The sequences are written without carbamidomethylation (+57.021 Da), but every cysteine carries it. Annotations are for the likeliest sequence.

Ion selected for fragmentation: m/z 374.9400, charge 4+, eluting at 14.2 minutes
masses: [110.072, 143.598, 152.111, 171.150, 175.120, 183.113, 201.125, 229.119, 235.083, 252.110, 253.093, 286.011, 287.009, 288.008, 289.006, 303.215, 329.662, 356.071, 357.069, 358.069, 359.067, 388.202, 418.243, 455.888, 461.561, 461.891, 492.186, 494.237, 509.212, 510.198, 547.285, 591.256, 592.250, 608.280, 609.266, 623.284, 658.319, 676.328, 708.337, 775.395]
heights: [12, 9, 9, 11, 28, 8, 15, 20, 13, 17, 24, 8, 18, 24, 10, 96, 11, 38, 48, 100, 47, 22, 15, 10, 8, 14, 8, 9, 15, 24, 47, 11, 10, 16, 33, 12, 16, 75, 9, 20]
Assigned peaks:
175.12 → y1
303.22 → y2
152.11 → y2^2
418.24 → y3
547.29 → y4
676.33 → y5
775.40 → y6
388.20 → y6^2
461.89 → y11^3
229.12 → b2
494.24 → b4
623.28 → b5
143.60 → y2-NH3^2
658.32 → y5-H2O
329.66 → y5-H2O^2
201.13 → a2
253.09 → int N[Deamidated]H
510.20 → int N[Deamidated]HQE
110.07 → Imm-H
Best candidate: LN[Deamidated]HQEVVEEDKR
Confidence: 80%
Runners-up: LNHQ[Deamidated]EVVEEDKR (15%)
Localization is not certain.
Protein match: Pre-mRNA-splicing factor SYF2 (SYF2, O95926)
Organism: Homo sapiens
Measured neutral mass: 1495.731 Da

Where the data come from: Sample species: Homo sapiens. The protease here was trypsin. Fragmented by HCD.